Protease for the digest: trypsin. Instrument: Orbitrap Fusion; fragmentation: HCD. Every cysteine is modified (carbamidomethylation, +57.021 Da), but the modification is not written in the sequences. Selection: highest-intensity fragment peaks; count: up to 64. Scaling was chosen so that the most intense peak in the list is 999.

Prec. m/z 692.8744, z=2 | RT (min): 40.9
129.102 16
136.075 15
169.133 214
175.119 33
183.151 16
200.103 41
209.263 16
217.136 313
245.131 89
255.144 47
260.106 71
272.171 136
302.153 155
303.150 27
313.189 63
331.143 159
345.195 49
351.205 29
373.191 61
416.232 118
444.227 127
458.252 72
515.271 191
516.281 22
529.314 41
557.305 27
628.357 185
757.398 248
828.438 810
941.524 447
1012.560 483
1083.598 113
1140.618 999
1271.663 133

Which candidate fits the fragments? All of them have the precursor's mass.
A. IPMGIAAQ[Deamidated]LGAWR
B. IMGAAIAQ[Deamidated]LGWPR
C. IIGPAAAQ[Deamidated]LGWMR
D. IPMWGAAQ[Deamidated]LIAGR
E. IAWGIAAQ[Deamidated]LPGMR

Select B (IMGAAIAQ[Deamidated]LGWPR). Matched ions (b and y): 2 for A, 17 for B, 2 for C, 2 for D and 2 for E.

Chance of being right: 99%
Annotated peaks: {"175.12": "y1", "272.17": "y2", "458.25": "y3", "515.27": "y4", "828.44": "y7", "941.52": "y8", "1012.56": "y9", "1083.60": "y10", "1140.62": "y11", "1271.66": "y12", "245.13": "b2", "302.15": "b3", "373.19": "b4", "444.23": "b5", "557.31": "b6", "628.36": "b7", "757.40": "b8", "255.14": "y2-NH3", "217.14": "a2", "345.20": "a4", "416.23": "a5", "529.31": "a6", "200.10": "int. GAA", "260.11": "int. MGA", "313.19": "int. GAAI", "331.14": "int. MGAA"}